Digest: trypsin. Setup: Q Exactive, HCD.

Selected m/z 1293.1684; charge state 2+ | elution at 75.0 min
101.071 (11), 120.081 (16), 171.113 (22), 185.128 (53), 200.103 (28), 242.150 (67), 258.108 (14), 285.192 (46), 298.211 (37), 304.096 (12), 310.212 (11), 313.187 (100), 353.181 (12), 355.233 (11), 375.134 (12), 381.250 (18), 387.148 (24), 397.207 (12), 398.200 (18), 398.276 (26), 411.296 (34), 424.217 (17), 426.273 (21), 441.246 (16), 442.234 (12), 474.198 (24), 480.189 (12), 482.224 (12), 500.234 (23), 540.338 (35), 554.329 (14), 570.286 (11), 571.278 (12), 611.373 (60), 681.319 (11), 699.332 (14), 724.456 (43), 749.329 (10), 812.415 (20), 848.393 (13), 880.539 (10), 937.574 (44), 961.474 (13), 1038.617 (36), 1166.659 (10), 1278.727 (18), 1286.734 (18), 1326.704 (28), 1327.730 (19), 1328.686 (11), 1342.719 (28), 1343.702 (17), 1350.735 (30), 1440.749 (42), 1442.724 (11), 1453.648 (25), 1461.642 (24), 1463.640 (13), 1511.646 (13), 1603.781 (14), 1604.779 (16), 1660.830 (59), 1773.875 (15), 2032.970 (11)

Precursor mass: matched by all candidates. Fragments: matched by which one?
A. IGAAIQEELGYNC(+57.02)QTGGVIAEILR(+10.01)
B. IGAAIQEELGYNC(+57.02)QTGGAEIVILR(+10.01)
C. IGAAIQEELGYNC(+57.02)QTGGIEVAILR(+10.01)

Answer: A

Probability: 0.99
Fragment annotation: 185.128 [y1], 298.211 [y2], 411.296 [y3], 540.338 [y4], 611.373 [y5], 724.456 [y6], 880.539 [y8], 937.574 [y9], 1038.617 [y10], 1326.704 [y12], 1440.749 [y13], 1660.830 [y15], 171.113 [b2], 242.150 [b3], 313.187 [b4], 426.273 [b5], 554.329 [b6], 812.415 [b8], 285.192 [a4], 398.276 [a5], 200.103 [GAA internal], 258.108 [QE internal], 387.148 [QEE internal], 500.234 [IQEE internal], 101.071 [immonium Q]